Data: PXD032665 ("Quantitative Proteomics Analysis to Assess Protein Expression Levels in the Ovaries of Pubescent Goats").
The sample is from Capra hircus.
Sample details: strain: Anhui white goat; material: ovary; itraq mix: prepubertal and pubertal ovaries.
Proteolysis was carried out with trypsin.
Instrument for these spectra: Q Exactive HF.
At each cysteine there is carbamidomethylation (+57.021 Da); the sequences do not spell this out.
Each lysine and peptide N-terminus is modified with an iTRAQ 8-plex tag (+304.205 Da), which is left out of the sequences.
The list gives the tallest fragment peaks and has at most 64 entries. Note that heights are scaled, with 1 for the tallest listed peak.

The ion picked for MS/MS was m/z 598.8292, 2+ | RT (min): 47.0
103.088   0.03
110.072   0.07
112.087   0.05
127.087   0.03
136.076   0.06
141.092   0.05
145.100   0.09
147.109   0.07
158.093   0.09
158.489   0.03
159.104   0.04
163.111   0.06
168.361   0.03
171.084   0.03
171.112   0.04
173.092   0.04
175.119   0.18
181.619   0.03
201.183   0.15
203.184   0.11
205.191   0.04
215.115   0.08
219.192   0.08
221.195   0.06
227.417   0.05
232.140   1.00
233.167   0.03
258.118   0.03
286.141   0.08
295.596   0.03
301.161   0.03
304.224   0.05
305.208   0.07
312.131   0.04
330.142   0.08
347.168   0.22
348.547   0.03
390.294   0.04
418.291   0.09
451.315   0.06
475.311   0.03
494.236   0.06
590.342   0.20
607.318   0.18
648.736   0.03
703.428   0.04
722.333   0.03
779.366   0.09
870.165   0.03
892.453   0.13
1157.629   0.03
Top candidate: IGDLFN(+0.98)GR
How sure: 0.99
Other possibilities: nothing close
Precursor mass error: -5.5 ppm; Share of listed intensity explained: 59%; Cleavages seen: 7 of 7
Labelled peaks:
ion	m/z
imm(R-17)	112.087
y1-17	158.093
y1	175.119
y2-17	215.115
y2	232.140
int. GDL	286.141
y3-17	330.142
y3	347.168
a1	390.294
b1	418.291
b2	475.311
y4	494.236
b3	590.342
y5	607.318
b4	703.428
y6	722.333
y7	779.366